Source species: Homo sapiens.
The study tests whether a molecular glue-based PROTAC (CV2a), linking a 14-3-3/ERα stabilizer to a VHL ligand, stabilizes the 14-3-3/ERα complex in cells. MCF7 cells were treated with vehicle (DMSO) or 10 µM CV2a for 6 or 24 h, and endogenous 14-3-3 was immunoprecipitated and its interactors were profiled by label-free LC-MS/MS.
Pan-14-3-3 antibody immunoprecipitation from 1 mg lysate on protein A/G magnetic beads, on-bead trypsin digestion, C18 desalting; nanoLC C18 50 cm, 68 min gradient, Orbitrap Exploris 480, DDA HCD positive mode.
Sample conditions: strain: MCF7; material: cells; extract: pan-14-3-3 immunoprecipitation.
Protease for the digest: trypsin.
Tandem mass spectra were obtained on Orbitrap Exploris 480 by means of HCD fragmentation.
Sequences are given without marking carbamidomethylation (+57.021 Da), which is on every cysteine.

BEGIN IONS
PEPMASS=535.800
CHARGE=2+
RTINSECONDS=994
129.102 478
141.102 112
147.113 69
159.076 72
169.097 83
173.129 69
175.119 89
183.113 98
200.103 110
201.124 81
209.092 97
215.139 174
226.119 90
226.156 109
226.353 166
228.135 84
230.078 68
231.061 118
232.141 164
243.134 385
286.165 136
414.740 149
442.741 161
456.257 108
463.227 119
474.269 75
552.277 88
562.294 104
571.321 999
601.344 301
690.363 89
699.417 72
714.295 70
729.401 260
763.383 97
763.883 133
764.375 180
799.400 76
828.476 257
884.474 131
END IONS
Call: LEVQGSRPGK
Reliability: 80%
Not ruled out: another sequence or form [20%]
Peak identities:
129.102 → y1-18
147.113 → y1
215.139 → a2
243.134 → b2
414.740 → y8(2+)
601.344 → y6
729.401 → y7
828.476 → y8